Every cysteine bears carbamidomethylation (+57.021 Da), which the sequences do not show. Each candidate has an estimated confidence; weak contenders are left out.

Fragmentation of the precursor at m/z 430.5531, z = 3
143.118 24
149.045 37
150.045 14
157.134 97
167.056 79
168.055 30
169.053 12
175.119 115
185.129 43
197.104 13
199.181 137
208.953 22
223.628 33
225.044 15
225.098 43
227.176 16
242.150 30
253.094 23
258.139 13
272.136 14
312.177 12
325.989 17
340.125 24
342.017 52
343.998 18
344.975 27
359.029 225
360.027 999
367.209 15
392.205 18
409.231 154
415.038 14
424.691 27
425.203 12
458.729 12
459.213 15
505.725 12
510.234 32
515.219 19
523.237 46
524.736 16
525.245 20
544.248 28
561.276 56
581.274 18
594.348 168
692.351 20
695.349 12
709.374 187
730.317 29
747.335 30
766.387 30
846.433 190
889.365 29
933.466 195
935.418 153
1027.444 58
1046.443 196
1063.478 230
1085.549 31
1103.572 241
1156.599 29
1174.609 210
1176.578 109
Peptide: LIQSTGEN[Deamidated]RDR
Match probability: 99%
Other contenders: n/a
Mods: deamidation on N8 | Molecular formula: C51H88N18O21 | Theoretical neutral mass: 1288.6371 Da | Residues whose order the peaks leave open: S4-T5, G6-E7, R9-D10
Labelled peaks: y1+ = 175.119, a2+ = 199.181, y3++ = 223.628, b2+ = 227.176, y2-H2O+ = 272.136, y8-H2O++ = 459.213, y9-H2O++ = 523.237, y4-NH3+ = 544.248, y4+ = 561.276, y6-NH3+ = 730.317, y6+ = 747.335, y8+ = 935.418, y9-NH3+ = 1046.443, y9+ = 1063.478

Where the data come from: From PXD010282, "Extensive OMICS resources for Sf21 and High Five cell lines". The study's record names Spodoptera frugiperda and Trichoplusia ni. Sample details: strain: High Five; material: cells; extract: tryptic peptides, high pH reversed-phase prefractionated; method: MaxQuant Andromeda peak list, HCD FTMS. Digestion enzyme: trypsin. Fragment peaks have been charge-reduced to 1+ wherever their charge could be determined.